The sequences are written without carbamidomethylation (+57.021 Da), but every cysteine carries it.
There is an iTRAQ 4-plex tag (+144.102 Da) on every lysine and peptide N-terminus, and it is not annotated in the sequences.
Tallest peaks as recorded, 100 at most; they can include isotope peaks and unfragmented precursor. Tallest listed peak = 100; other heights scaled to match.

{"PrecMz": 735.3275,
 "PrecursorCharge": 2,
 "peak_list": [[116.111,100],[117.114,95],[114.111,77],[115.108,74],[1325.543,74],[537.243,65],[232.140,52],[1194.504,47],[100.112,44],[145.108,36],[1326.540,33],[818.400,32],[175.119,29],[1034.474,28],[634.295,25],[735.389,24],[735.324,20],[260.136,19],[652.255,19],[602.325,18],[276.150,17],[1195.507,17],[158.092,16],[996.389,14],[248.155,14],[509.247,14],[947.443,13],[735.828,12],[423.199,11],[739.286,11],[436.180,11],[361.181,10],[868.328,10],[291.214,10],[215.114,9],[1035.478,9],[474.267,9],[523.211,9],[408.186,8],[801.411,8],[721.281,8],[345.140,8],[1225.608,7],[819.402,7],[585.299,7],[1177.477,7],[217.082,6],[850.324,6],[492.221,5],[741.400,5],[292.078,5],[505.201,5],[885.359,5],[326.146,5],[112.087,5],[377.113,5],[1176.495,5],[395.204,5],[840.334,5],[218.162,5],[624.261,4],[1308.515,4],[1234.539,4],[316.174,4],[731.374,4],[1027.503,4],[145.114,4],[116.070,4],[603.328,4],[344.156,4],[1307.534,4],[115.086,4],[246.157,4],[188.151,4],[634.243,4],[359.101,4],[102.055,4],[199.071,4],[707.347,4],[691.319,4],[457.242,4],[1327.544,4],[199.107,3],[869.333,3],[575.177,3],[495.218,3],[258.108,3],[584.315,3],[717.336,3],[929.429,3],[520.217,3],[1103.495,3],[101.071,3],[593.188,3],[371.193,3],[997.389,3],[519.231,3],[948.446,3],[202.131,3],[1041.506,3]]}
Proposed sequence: MCSESEQLEGR - 0.99
Modifications: only the fixed ones; Theoretical neutral mass: 1468.6408 Da; Share of listed intensity explained: 68%; Bonds covered: 10 of 10; Protein: Outer dynein arm-docking complex subunit 1 (Odad1, Q3UX62); Protein's organism: Mus musculus
Labelled peaks:
175.12,y1 +R
232.14,y2 +G
361.18,y3 +E
474.27,y4 +L
602.33,y5 +Q
731.37,y6 +E
818.40,y7 +S
947.44,y8 +E
1034.47,y9 +S
1194.50,y10 +C
276.15,b1 +M
436.18,b2 +C
523.21,b3 +S
652.26,b4 +E
739.29,b5 +S
868.33,b6 +E
996.39,b7 +Q
158.09,y1-NH3
215.11,y2-NH3
344.16,y3-NH3
457.24,y4-NH3
584.32,y5-H2O
585.30,y5-NH3
929.43,y8-H2O
1176.50,y10-H2O
1177.48,y10-NH3
505.20,b3-H2O
634.24,b4-H2O
721.28,b5-H2O
850.32,b6-H2O
248.16,a1
408.19,a2
495.22,a3
624.26,a4
840.33,a6
735.32,precursor++
199.07,int(SE-H2O)
217.08,int(SE)
258.11,int(EQ)
345.14,int(SEQ)
359.10,int(CSE-H2O)
371.19,int(EQL)
377.11,int(CSE)
101.07,Imm-Q
102.06,Imm-E
112.09,Imm-R-NH3
145.11,cleaved tag
114.11,reporter
115.11,reporter
116.11,reporter
117.11,reporter
603.33,y5 13C
735.83,precursor++ 13C
819.40,y7 13C
869.33,b6 13C
948.45,y8 13C
997.39,b7 13C
1035.48,y9 13C
1195.51,y10 13C

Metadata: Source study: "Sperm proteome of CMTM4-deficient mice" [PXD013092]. In terms of species, the sample is from Mus musculus. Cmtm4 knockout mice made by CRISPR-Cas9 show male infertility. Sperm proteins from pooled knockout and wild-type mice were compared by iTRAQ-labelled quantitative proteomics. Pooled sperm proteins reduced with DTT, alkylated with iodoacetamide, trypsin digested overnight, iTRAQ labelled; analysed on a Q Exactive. Sample details: material: sperm; itraq mix: Cmtm4 knockout and wild type. The protein sample was treated with trypsin for digestion. Mass spectrometer used: Q Exactive.